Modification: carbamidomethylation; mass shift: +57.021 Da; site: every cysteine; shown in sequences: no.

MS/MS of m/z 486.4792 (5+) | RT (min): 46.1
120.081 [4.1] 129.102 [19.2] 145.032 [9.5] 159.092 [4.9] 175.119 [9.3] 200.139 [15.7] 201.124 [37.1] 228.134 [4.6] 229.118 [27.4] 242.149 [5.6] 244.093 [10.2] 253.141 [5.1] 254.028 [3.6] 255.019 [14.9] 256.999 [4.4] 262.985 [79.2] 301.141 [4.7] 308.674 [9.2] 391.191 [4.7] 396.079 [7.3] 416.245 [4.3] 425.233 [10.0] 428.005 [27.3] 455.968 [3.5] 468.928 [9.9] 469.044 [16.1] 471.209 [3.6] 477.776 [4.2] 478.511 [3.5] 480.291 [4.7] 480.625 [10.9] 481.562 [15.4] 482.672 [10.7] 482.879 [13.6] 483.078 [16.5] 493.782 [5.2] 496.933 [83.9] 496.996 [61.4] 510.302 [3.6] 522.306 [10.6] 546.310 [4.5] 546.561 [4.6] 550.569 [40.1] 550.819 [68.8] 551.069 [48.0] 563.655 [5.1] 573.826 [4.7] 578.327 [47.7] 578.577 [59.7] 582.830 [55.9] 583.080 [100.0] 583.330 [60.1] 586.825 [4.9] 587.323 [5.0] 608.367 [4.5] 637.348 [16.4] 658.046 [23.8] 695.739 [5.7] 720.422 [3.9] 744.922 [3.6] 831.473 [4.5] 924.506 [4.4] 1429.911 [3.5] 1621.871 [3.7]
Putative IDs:
1. VENIGVKTVTITWKEIPKSER picked at isotope +1 | 0.90
Formula: C109H183N29O33
Calculated mass: 2426.3533 Da
Matched intensity: 17%
Backbone bonds with an ion: 9 of 20
Species: Homo sapiens
Fragment ions: 175.119 (y1 +R), 391.191 (y3 +SE), 308.674 (y5^2 +PK), 493.782 (y8^2 +KEI), 586.825 (y9^2 +W), 637.348 (y10^2 +T), 425.233 (y10^3), 658.046 (y17^3), 695.739 (y18^3 +I), 229.118 (b2 +VE), 201.124 (a2), 482.672 (precursor-H2O^5), 482.879 (precursor-NH3^5), 159.092 (immonium W), 483.078 (precursor-NH3^5 iso1), 587.323 (y9^2 iso1)

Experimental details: The analysed material came from Homo sapiens. Digestion of the proteins employed trypsin. Fragmentation: HCD.